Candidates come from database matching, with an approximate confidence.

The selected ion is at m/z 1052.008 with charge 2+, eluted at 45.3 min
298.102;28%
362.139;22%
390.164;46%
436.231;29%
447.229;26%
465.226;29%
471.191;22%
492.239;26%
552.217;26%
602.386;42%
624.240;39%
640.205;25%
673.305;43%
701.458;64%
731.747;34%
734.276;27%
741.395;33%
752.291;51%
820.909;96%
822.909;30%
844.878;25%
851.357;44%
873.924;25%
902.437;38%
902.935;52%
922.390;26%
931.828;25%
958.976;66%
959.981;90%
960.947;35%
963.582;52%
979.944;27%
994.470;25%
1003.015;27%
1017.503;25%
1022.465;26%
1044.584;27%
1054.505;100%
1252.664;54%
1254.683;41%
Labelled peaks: y13^2+ 820.909; y15^2+ 958.976; y6 701.458; y10 1252.664; y14^2+ isotope 902.935; y8 963.582; b6 752.291; b7 851.357; y5 602.386; y14^2+ 902.437; b6-H2O 734.276
Peptide matches:
1. ADIYC[Carbamidomethyl]EVC[Carbamidomethyl]EYVVKEVVK - 99%
Calculated monoisotopic mass: 2102.0064 Da | Intensity explained: 37% | Bond coverage: 8 of 16 | Neutral mass: 2102.001 Da | Stretches of unproven order: A1-D2, C5-E6, C8-E9, Y10-V11, K13-K17

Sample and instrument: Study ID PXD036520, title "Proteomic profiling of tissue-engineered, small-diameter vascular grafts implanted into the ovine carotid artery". Organism: Ovis aries. Proteins were cut into peptides with trypsin. Analysis was carried out on timsTOF Pro.